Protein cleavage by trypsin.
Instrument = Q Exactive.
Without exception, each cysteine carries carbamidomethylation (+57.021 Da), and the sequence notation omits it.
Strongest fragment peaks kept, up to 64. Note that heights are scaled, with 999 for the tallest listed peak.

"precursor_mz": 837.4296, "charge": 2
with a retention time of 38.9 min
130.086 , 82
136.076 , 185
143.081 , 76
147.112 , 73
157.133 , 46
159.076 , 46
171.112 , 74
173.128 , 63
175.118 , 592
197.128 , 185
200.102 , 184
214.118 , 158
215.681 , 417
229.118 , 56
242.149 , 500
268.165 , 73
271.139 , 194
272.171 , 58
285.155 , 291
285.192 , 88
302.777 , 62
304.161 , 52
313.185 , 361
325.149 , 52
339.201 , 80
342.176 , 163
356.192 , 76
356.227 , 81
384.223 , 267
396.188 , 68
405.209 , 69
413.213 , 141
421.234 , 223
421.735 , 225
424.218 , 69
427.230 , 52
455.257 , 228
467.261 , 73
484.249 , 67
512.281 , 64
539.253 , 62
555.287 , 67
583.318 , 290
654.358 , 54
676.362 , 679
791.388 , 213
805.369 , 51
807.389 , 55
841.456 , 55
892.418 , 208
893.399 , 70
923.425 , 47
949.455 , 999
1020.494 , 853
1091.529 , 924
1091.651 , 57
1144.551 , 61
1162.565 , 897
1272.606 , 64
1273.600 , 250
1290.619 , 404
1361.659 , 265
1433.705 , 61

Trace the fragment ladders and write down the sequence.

Neutral precursor mass: 1672.845 Da, from m/z 837.4296 at charge 2+.

y series read C-terminus first; origin at water plus a proton (19.018):
y1 175.118: +156.100 = R
y2 304.161: +129.043 = E
y3 405.209: +101.048 = T
y? 676.362: +271.153 = a gap of unknown composition
y? 791.388: +115.026 = D
y? 949.455: +158.067 = possibly A + S, or G + T (order not shown)
y? 1020.494: +71.039 = A
y? 1091.529: +71.035 = A
y? 1162.565: +71.036 = A
y? 1290.619: +128.054 = Q
y? 1361.659: +71.040 = A
The gap from the last y ion to the whole peptide (MH+) is 312.19, which corresponds to tentatively R + R

The b-ion series, read from the N-terminus, with a start of 1.007 (one proton):
b2 143.081: +142.074 = tentatively A + A
b3 242.149: +99.068 = V
b4 313.185: +71.036 = A
b5 384.223: +71.038 = A
b6 512.281: +128.058 = Q
b7 583.318: +71.037 = A
b8 654.358: +71.040 = A

Sequence with mass gaps: (142.074 Da)VAAQAAA(158.067 Da)D(271.153 Da)TER.

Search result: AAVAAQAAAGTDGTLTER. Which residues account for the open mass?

Gap 142.074 -> AA (142.074)
Gap 158.067 -> GT (158.069)
Gap 271.153 -> GTL (271.153)
Total: 1672.838 Da calculated, 1672.845 Da from the precursor.

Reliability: very high, 99%
Fragment matches:
y1+ 175.118
y2+ 304.161
y3+ 405.209
y6+ 676.362
y7+ 791.388
y9+ 949.455
y10+ 1020.494
y11+ 1091.529
y12+ 1162.565
y13+ 1290.619
y14+ 1361.659
b2+ 143.081
b3+ 242.149
b4+ 313.185
b5+ 384.223
b6+ 512.281
b7+ 583.318
b8+ 654.358
y12-H2O+ 1144.551
y13-H2O+ 1272.606
y13-NH3+ 1273.600
a4+ 285.192
a5+ 356.227
internal GT 159.076
internal AV 171.112
internal AQ 200.102
internal AAA 214.118
internal AAQ 271.139
internal AAQA 342.176